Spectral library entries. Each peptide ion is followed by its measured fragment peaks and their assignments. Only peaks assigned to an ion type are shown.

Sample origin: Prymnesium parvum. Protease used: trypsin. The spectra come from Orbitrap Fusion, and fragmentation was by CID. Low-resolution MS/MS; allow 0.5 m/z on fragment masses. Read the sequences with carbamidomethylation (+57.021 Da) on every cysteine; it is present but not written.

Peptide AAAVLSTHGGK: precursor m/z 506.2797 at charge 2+
204.22 5 y2
214.09 34 b3
261.13 11 y3
313.22 25 b4
350.21 4 y7++
381.30 5 y4-NH3
398.29 21 y4
399.72 16 y8++
426.31 23 b5
435.26 50 y9++
497.33 38 precursor-H2O++
499.28 15 y5
568.27 4 y6-H2O
586.29 75 y6
681.40 5 y7-H2O
699.42 100 y7
733.33 4 b8-H2O
751.40 5 b8
798.45 20 y8
808.42 5 b9
869.53 15 y9
Match confidence: 0.99

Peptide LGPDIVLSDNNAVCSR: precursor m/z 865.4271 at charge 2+
383.23 10 b4
422.16 51 y3
423.23 7 y3 isotope
478.30 10 b5-H2O
496.34 17 b5
521.31 26 y4
522.33 5 y4 isotope
567.37 13 a6
577.35 13 b6-H2O
592.36 16 y5
595.37 30 b6
596.39 10 b6 isotope
680.54 12 a7
690.37 5 b7-H2O
706.32 13 y6
708.47 37 b7
709.38 7 b7 isotope
780.42 14 y14++
820.40 19 y7
821.43 11 y7 isotope
856.39 18 precursor-H2O++
910.58 8 b9
935.47 39 y8
936.48 15 y8 isotope
1022.50 100 y9
1023.41 36 y9 isotope
1135.54 80 y10
1136.49 30 y10 isotope
1138.62 6 b11
1209.61 5 b12
1234.64 66 y11
1235.63 26 y11 isotope
1290.65 6 b13-H2O
1291.78 7 b13-NH3
1292.69 7 b13-NH3 isotope
1308.70 16 b13
1309.76 7 b13 isotope
1347.70 6 y12
1348.64 5 y12 isotope
Match confidence: 0.99